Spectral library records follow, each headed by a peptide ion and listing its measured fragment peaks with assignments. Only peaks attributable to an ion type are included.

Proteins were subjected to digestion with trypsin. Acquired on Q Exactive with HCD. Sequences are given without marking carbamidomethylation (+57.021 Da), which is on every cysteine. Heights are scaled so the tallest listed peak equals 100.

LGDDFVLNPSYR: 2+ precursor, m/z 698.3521
<peaks>
120.081=83% [Imm-F]
136.076=96% [Imm-Y]
143.118=28% [a2]
171.113=42% [b2]
175.119=79% [y1]
258.145=21% [a3]
286.140=23% [b3]
401.167=24% [b4]
408.189=32% [y3-17]
520.240=17% [a5]
522.268=78% [y4]
548.233=14% [b5]
636.310=61% [y5]
749.395=100% [y6]
848.464=55% [y7]
995.532=21% [y8]
1282.613=16% [y11]
</peaks>
Match confidence: 0.99

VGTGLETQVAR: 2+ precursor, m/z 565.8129
<peaks>
84.045=8% [Imm-E-18]
86.097=30% [Imm-L/I]
129.102=9% [a2]
131.081=3% [internal GT-28]
141.066=2% [internal GT-18]
143.118=4% [internal GL-28]
157.097=23% [b2]
159.076=18% [internal GT]
171.113=8% [internal GL]
175.119=19% [y1]
198.087=10% [internal GTG-18]
216.099=3% [internal GTG]
230.150=7% [a3]
243.134=2% [internal LE]
246.156=14% [y2]
254.150=9% [internal TGL-18]
258.144=8% [b3]
272.161=4% [internal TGL]
297.157=9% [b4-18]
311.169=3% [internal TQV-18]
315.166=3% [b4]
329.181=8% [internal TQV]
345.224=10% [y3]
401.204=3% [internal TGLE]
410.242=7% [b5-18]
456.255=2% [y4-17]
458.225=2% [internal ETQV]
473.282=12% [y4]
478.762=14% [y9-18^2+]
487.768=6% [y9^2+]
507.272=32% [y10-18^2+]
556.808=19% [precursor-18^2+]
574.331=63% [y5]
703.373=100% [y6]
816.461=27% [y7]
873.479=59% [y8]
974.517=12% [y9]
1013.530=4% [y10-18]
1031.546=29% [y10]
</peaks>
Match confidence: 0.99

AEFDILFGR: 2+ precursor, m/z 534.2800
<peaks>
86.097=82% [Imm-L/I]
102.055=15% [Imm-E]
120.081=100% [Imm-F]
173.092=32% [a2]
175.119=8% [y1]
201.087=30% [b2]
232.140=5% [y2]
379.208=15% [y3]
492.293=24% [y4]
605.378=20% [y5]
720.404=17% [y6]
867.472=30% [y7]
</peaks>
Match confidence: 0.98

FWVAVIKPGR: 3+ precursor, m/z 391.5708
<peaks>
84.082=9% [Imm-K-17]
86.097=51% [Imm-L/I]
120.081=100% [Imm-F]
143.118=13% [internal VA-28]
158.094=2% [y1-17]
159.092=14% [Imm-W]
171.113=14% [internal VA]
175.119=13% [y1]
242.186=3% [internal IK]
258.161=14% [internal WV-28]
270.182=8% [internal VAV]
285.690=3% [y5^2+]
286.156=6% [internal WV]
306.160=14% [a2]
329.193=28% [y3]
334.155=6% [b2]
335.225=9% [y6^2+]
357.192=5% [internal WVA]
370.743=23% [y7^2+]
420.277=19% [y8^2+]
457.289=17% [y4]
504.258=3% [b4]
504.803=3% [y9-17^2+]
513.318=6% [y9^2+]
570.373=19% [y5]
585.319=2% [b5-18]
669.442=10% [y6]
740.478=18% [y7]
</peaks>
Match confidence: 0.99